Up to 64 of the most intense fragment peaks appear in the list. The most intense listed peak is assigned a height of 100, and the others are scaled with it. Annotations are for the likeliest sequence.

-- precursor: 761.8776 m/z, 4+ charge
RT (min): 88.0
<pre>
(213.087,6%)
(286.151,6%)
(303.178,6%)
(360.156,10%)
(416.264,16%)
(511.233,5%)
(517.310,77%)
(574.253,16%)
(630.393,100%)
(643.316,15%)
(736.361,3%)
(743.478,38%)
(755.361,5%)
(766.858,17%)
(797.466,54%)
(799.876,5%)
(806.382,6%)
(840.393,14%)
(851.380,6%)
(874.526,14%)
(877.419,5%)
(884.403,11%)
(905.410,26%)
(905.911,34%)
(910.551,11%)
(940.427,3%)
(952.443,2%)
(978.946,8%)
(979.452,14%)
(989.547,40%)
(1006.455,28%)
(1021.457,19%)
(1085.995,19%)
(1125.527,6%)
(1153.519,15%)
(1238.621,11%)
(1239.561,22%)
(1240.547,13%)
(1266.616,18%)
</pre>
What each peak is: 303.178 y2+; 416.264 y3+; 517.310 y4+; 630.393 y5+; 743.478 y6+; 874.526 y7+; 989.547 y8+; 736.361 b6+; 952.443 b8+; 1239.561 b11+; 905.410 b16++; 978.946 b17++; 1085.995 b19++; 286.151 y2-NH3+; 213.087 int. PD; 360.156 int. PDF; 574.253 int. PDFVD; 905.911 b16++ isotope; 979.452 b17++ isotope
Top hit: VLQEHEDTTADKETPDFVDMLLTIQR, almost certain
Chemical formula: C131H210N34O47S; Theoretical neutral mass: 3043.4808 Da; Precursor error: +0.2 ppm; Observed mass: 3043.481 Da; Order not shown by the fragments: V1-E6, D7-T8, T9-D11, K12-D16, Q25-R26

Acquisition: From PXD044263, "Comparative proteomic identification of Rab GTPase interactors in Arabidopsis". The analysed material came from Arabidopsis thaliana. Sample conditions: strain: Col-0; material: roots; treatment: naphthyl acetic acid; dose: 5 µM; time: 3 days after treatment (17 days growth); medium: 0.3x Murashige and Skoog, 1% sucrose, liquid; extract: anti-GFP co-immunoprecipitation of crosslinked microsomes. Digestion: trypsin. Acquired on Q Exactive.